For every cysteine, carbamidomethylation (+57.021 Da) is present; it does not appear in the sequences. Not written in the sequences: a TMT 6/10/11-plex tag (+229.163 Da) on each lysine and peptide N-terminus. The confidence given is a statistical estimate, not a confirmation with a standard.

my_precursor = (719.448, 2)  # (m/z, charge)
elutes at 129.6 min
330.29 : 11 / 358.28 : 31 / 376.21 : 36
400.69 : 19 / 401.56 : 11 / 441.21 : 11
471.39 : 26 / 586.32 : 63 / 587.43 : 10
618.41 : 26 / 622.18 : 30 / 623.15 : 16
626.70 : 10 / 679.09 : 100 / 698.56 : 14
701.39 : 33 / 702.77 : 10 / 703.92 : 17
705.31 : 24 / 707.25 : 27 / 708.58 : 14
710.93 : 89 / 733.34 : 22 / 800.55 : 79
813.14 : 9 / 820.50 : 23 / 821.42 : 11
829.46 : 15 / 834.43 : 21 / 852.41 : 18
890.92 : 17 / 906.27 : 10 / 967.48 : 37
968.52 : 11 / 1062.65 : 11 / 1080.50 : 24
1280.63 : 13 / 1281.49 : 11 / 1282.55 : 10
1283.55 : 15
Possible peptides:
  QLFSFPIK, very strong
Modified residues: only the fixed ones | Molecular formula: C65[13C]8H114N12[15N]2O15 | Bonds covered: 6 of 7 | Residues whose order the peaks leave open: P6-I7
Ion assignments: y1 at 376.21, y3 at 586.32, y4 at 733.34, y5 at 820.50, y6 at 967.48, y7 at 1080.50, b2 at 471.39, b3 at 618.41, b4 at 705.31, b5 at 852.41, b7 at 1062.65, b5-H2O at 834.43, a1 at 330.29, b1 or y1-H2O at 358.28, p-H2O 2+ at 710.93, y3 iso1 at 587.43, y5 iso1 at 821.42, y6 iso1 at 968.52

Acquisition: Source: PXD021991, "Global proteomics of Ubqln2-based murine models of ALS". The study's record names Homo sapiens and Mus musculus. Experimental condition: material: hippocampus; tmt channels: Ubqln2 knockout and wild type littermates mixed; method: TMT10-plex SPS-MS3, Orbitrap Fusion; fraction: 2. Protease: trypsin. The peptide ions were fragmented by CID. Fragment tolerance: 0.5 m/z.